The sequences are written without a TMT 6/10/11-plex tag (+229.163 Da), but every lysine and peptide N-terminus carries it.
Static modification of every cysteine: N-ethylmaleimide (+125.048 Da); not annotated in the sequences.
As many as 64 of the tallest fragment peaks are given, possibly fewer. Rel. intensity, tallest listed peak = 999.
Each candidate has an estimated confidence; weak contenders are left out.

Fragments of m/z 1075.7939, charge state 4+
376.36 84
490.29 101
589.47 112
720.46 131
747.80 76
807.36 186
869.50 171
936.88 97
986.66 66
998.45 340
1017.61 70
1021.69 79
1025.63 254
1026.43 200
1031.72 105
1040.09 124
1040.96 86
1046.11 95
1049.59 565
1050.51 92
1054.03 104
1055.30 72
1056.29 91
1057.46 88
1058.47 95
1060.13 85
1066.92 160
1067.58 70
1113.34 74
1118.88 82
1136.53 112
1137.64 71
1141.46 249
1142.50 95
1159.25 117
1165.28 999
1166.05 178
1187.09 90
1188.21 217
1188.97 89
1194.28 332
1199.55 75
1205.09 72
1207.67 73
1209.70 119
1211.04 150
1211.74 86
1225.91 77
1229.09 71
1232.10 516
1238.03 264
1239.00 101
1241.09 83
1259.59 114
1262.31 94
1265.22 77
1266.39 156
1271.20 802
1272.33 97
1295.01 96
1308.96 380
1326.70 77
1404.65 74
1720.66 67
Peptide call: CQFSLAQECLHHAQDYGGLLLLATASGNASMVNK picked at isotope +1 (unlikely, 25%); alternatively CQFSLAQ(deam)ECLHHAQDYGGLLLLATASGNASMVNK (unlikely, 25%); alternatively CQ(deam)FSLAQECLHHAQDYGGLLLLATASGNASMVNK (unlikely, 20%); alternatively CQFSLAQECLHHAQ(deam)DYGGLLLLATASGNASMVNK (unlikely, 10%)
Observed mass: 4299.146 Da (M+1 peak)
Marked peaks (top candidate):
b29 3+	1165.28
y8	1049.59
b33 3+ or y11	1308.96
b30 3+	1194.28
b28 3+	1141.46
y5	807.36
y4	720.46
y3	589.47
y9	1136.53
b24 3+ or y8-H2O	1031.72
y2	490.29
y19-H2O 2+	1046.11
y8 13C	1050.51
y1	376.36
b21 2+	1404.65
y10	1207.67
y9 13C	1137.64
b6-H2O	986.66

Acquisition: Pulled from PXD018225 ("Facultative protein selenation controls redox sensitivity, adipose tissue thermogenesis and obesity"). Species of origin: Mus musculus. Protease: trypsin. Acquisition: CID on LTQ Orbitrap Velos. Fragments were measured at unit resolution, so match them within 0.5 m/z.